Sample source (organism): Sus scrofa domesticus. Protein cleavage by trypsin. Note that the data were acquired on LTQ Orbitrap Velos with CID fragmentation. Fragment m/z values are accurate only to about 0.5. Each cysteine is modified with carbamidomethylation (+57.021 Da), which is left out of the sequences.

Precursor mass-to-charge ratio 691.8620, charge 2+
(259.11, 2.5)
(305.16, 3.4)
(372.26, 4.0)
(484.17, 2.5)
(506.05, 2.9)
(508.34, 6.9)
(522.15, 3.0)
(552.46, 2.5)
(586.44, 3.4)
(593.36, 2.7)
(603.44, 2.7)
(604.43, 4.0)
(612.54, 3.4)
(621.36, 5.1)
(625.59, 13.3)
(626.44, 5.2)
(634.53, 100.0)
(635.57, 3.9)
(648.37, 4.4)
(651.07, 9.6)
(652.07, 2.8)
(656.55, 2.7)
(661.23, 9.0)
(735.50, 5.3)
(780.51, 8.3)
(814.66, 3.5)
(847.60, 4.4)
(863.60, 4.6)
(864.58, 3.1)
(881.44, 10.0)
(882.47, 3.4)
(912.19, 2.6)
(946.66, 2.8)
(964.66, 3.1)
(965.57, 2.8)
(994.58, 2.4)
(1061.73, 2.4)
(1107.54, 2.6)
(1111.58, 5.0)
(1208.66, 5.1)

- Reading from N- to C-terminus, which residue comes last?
  It is arginine (R).

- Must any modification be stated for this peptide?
  No modifications to list.

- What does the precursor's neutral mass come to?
  Evaluating 2 × (m/z − 1.00728) gives 1381.709 Da.

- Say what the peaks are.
  508.34 [y4] | 621.36 [y5] | 735.50 [y6] | 863.60 [y7] | 964.66 [y8] | 1111.58 [y9] | 634.53 [y10^2+] | 648.37 [b5] | 1061.73 [b9] | 1208.66 [b10] | 305.16 [y2-NH3] | 603.44 [y5-H2O] | 604.43 [y5-NH3] | 946.66 [y8-H2O] | 625.59 [y10-H2O^2+] | 864.58 [y7 isotope]

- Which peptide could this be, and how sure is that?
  {"DRFTQNLSVFR": "confident"}